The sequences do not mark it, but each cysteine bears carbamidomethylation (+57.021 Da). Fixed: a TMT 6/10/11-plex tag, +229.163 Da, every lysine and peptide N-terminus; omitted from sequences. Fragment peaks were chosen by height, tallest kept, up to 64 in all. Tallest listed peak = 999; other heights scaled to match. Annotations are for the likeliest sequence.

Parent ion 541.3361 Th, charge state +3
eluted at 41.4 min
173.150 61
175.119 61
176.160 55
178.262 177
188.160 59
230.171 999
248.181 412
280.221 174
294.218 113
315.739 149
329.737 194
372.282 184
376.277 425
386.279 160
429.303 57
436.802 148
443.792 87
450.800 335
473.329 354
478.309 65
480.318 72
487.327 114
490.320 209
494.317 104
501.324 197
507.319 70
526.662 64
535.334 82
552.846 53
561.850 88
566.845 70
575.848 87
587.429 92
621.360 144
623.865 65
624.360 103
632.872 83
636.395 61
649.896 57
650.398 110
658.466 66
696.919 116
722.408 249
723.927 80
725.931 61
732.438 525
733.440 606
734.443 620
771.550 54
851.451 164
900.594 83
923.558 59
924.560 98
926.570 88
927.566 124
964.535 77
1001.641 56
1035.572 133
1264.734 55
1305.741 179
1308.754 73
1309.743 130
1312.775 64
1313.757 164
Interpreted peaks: 230.171 [cleaved tag] | 376.277 [y1] | 450.800 [b4 2+] | 722.408 [y4] | 490.320 [y2] | 501.324 [b5 2+] | 329.737 [b2 2+] | 851.451 [y5] | 386.279 [b3 2+] | 621.360 [y3] | 1035.572 [y7] | 294.218 [b1 2+] | 587.429 [b1] | 900.594 [b4] | 535.334 [parent-H2O 3+] | 964.535 [y6] | 566.845 [b6 2+] | 658.466 [b2] | 623.865 [b7 2+] | 1001.641 [b5] | 771.550 [b3]
Peptide candidates: {"KALETMNK": "99%"}
Precursor mass error: +1.4 ppm
Intensity explained: 39%
Backbone bonds with an ion: 7 of 7
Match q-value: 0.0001
Neutral mass: 1620.986 Da
Stretches of unproven order: none

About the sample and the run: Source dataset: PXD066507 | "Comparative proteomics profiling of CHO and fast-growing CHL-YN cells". organism=Cricetulus griseus. The digestion used trypsin. The mass spectrometer used was Orbitrap Fusion Lumos, with HCD as the fragmentation method.